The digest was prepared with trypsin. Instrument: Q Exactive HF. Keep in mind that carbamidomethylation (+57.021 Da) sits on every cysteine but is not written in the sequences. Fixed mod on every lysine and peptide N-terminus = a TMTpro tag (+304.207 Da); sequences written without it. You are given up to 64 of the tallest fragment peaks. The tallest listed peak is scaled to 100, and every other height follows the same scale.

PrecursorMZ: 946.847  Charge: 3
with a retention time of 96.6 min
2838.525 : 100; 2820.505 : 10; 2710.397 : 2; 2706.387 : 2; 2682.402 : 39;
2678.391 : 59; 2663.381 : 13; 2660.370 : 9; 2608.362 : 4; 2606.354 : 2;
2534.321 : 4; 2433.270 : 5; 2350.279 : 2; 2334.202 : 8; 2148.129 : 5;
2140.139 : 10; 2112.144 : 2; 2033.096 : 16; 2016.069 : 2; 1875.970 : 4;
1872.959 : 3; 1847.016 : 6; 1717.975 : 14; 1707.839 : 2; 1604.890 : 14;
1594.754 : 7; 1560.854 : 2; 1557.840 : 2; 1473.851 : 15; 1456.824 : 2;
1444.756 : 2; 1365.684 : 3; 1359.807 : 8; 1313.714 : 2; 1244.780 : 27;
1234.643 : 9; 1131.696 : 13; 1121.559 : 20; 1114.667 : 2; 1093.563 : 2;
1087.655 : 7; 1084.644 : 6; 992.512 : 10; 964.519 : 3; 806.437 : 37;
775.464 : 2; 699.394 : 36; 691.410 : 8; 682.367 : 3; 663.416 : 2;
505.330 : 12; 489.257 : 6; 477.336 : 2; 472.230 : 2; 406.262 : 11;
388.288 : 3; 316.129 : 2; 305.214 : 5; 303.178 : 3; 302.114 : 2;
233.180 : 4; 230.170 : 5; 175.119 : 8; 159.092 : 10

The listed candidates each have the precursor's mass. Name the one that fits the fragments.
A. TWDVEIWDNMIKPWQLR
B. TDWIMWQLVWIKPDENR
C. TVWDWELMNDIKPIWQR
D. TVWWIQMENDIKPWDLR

Answer: C (TVWDWELMNDIKPIWQR). Ion matches (b and y): 13 for A, 3 for B, 27 for C and 7 for D.

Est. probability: 99%
Peak labels:
- 159.092: imm(W)
- 175.119: y1
- 302.114: int. WD
- 303.178: y2
- 305.214: whole tag
- 316.129: int. WE
- 406.262: b1
- 472.230: y3-NH3
- 477.336: a2
- 489.257: y3
- 505.330: b2
- 663.416: a3
- 682.367: y5-NH3
- 691.410: b3
- 699.394: y5
- 775.464: int. NDIK
- 806.437: b4
- 964.519: a5
- 992.512: b5
- 1093.563: a6
- 1114.667: y6-NH3
- 1121.559: b6
- 1131.696: y6
- 1234.643: b7
- 1244.780: y7
- 1359.807: y8
- 1365.684: b8
- 1456.824: y9-NH3
- 1473.851: y9
- 1594.754: b10
- 1604.890: y10
- 1707.839: b11
- 1717.975: y11
- 1847.016: y12
- 2016.069: y13-NH3
- 2033.096: y13
- 2112.144: a12
- 2140.139: b12
- 2148.129: y14
- 2334.202: y15
- 2350.279: b14
- 2433.270: y16
- 2838.525: precursor